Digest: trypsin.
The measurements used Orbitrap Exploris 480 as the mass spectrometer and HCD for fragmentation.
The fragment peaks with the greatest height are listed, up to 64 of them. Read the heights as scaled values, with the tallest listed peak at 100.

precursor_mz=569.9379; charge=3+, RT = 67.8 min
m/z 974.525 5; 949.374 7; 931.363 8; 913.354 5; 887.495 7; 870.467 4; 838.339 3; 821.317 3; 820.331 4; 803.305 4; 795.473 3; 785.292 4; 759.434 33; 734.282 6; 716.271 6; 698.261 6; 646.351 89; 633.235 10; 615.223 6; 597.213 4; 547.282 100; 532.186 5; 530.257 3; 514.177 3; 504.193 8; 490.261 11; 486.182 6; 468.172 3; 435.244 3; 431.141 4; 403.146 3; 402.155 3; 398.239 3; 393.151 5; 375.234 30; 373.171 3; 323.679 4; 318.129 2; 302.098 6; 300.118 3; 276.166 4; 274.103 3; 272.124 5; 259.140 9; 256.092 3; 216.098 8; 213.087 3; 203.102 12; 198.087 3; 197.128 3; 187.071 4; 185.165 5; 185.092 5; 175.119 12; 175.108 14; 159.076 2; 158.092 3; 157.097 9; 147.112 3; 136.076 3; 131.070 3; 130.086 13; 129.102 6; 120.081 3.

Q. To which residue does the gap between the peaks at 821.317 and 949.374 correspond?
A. Spacing 128.057 -> glutamine (Q), residue mass 128.059.

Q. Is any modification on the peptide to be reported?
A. No, none.

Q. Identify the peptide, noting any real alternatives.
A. TTDGEETSQIVGDVTR (confidence 99%)

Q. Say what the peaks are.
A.
547.282: y5
646.351: y6
759.434: y7
375.234: y3
175.108: a2
175.119: y1
203.102: b2
490.261: y4
633.235: b6
259.140: y2-NH3
157.097: int(VG)
931.363: b9-H2O
504.193: b5
216.098: int(SQ)
887.495: y8
949.374: b9
716.271: b7-H2O
486.182: b5-H2O
615.223: b6-H2O
129.102: int(VG-CO)
302.098: int(DGE)
734.282: b7
185.092: b2-H2O
272.124: int(VGD)
974.525: y9
803.305: b8-H2O
870.467: y8-NH3
431.141: int(DGEE)
187.071: int(GE)
276.166: y2
323.679: y6^2
198.087: int(SQ-H2O)
435.244: y8-H2O^2
158.092: y1-NH3
274.103: int(TDG)
403.146: int(TDGE)
256.092: int(TDG-H2O)
398.239: int(QIVG)
373.171: int(GDVT)
530.257: y5-NH3
300.118: b3-H2O
821.317: b8
318.129: b3
159.076: int(GE-CO)

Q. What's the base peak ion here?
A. Peak m/z 547.282 -> y5: the last 5 residues (GDVTR), charge 1+.

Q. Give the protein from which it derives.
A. Uncharacterized protein (AXG93_2381s1380, A0A176VQ56), residues 3943 to 3958.

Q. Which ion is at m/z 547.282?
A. That's y5 at m/z 547.282, in other words the last 5 residues (GDVTR), charge 1+.